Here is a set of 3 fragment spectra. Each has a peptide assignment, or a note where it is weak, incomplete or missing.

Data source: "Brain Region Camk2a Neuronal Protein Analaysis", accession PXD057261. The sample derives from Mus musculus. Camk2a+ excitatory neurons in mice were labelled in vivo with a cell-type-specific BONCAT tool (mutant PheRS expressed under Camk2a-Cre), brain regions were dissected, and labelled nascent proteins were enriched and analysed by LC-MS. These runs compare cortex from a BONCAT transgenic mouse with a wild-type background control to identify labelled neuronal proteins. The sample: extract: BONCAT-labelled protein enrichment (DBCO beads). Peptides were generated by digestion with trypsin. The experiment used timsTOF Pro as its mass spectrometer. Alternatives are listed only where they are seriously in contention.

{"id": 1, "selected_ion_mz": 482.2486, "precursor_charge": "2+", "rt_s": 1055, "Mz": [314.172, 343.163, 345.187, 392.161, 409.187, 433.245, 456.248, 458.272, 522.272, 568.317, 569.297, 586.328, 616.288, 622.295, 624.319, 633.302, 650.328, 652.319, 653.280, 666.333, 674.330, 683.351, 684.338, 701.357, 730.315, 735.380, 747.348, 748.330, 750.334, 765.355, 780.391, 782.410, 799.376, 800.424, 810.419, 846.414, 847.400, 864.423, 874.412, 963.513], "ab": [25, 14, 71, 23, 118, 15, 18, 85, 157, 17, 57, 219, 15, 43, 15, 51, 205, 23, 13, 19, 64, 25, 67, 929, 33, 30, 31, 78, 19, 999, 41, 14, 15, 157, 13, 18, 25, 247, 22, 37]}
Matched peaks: 409.187 -> y3 +SM[Oxidation]R; 522.272 -> y4 +L; 650.328 -> y5 +Q; 765.355 -> y6 +D; 864.423 -> y7 +V; 314.172 -> b3 +VVD; 345.187 -> y3-CH4SO; 392.161 -> y3-NH3; 458.272 -> y4-CH4SO; 586.328 -> y5-CH4SO; 633.302 -> y5-NH3; 701.357 -> y6-CH4SO; 747.348 -> y6-H2O; 748.330 -> y6-NH3; 800.424 -> y7-CH4SO; 846.414 -> y7-H2O; 847.400 -> y7-NH3; 343.163 -> VDQ internal; 456.248 -> VDQL internal
Possible peptides: {"VVDQLSM[Oxidation]R": 0.99}
Chemical formula: C39H70N12O14S | Explained intensity: 85% | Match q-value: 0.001

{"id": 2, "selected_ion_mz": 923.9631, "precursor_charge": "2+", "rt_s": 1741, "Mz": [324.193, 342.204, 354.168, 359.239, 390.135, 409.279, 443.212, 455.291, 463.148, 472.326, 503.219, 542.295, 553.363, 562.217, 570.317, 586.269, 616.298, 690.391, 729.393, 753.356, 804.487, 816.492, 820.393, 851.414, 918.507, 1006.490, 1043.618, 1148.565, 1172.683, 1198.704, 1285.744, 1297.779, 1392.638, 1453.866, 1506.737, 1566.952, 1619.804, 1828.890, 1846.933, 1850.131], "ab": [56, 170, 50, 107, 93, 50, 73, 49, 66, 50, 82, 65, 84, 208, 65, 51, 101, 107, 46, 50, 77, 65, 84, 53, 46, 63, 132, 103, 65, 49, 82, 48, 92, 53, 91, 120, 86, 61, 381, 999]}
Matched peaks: 359.239 -> y3 +ALR; 472.326 -> y4 +I; 690.391 -> y5 +W[Dioxidation]; 918.507 -> y7 +DL; 1148.565 -> y9 +DD; 1392.638 -> y11 +DE; 753.356 -> y12 2+ +L; 342.204 -> b3 +EVL; 455.291 -> b4 +L; 570.317 -> b5 +D; 324.193 -> b3-H2O; 562.217 -> DDLW[Dioxidation] internal
Possible peptides: {"EVLLDEDDDLW[Dioxidation]IALR": 0.90}
Chemical formula: C81H127N19O30 | Explained intensity: 25% | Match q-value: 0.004

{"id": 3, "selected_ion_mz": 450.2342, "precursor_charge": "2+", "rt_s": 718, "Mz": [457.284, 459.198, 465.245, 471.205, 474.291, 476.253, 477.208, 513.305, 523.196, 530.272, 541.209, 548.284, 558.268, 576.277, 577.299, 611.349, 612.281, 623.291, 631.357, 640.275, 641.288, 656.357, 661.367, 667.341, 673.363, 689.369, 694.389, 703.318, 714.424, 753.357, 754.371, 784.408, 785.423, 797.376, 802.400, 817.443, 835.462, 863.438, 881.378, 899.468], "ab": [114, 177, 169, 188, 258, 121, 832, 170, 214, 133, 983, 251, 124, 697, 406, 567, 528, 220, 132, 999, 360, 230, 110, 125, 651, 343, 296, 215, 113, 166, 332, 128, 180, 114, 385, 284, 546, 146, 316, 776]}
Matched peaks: 474.291 -> y4; 611.349 -> y5 +H; 541.209 -> b4; 640.275 -> b5 +V; 753.357 -> b6 +I; 694.389 -> y6-CH4SO; 477.208 -> b4-CH4SO; 523.196 -> b4-H2O; 576.277 -> b5-CH4SO; 612.281 -> a5; 899.468 -> parent; 465.245 -> HDVI internal
Possible peptides: {"[Formyl]-IM[Oxidation]HDVIK": 0.50}